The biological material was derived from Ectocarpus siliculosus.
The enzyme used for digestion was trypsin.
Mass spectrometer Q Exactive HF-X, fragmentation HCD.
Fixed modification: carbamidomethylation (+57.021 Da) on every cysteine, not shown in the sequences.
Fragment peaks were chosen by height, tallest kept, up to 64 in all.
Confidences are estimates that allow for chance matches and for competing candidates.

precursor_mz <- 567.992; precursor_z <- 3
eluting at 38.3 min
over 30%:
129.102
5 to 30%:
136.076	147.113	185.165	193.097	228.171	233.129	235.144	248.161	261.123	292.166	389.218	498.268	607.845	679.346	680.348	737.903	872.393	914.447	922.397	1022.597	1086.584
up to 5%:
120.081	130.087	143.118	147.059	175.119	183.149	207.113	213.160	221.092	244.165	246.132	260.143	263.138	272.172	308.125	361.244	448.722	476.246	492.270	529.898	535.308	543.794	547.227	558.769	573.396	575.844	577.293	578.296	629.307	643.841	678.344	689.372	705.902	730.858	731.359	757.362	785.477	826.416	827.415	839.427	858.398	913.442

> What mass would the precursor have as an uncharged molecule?
Result 1700.954 Da; calc: (m/z − 1.00728) × 3.

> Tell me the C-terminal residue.
K (lysine).

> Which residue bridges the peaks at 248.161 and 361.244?
The gap comes to 113.083. The residue that fits is leucine or isoleucine (L/I), residue mass 113.084.

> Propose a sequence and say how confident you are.
1) VKPYKPGM(+15.99)PDIVLTK (confident, 99%)

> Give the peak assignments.
129.102 is y(1)-H2O, 130.087 is y(1)-NH3, 136.076 is immonium Y, 147.113 is y(1), 228.171 is b(2), 248.161 is y(2), 361.244 is y(3), 389.218 is KPY internal, 492.270 is y(13)^3, 543.794 is y(10)^2, 573.396 is y(5), 575.844 is y(11)-CH4SO^2, 607.845 is y(11)^2, 689.372 is y(12)^2, 705.902 is y(13)-CH4SO^2, 737.903 is y(13)^2, 785.477 is y(7), 1086.584 is y(10)
Likely co-fragmented peptide: GYSFTTTAER [z=2] - 175.119 is y(1), 221.092 is b(2), 308.125 is b(3), 476.246 is y(4), 577.293 is y(5), 678.344 is y(6)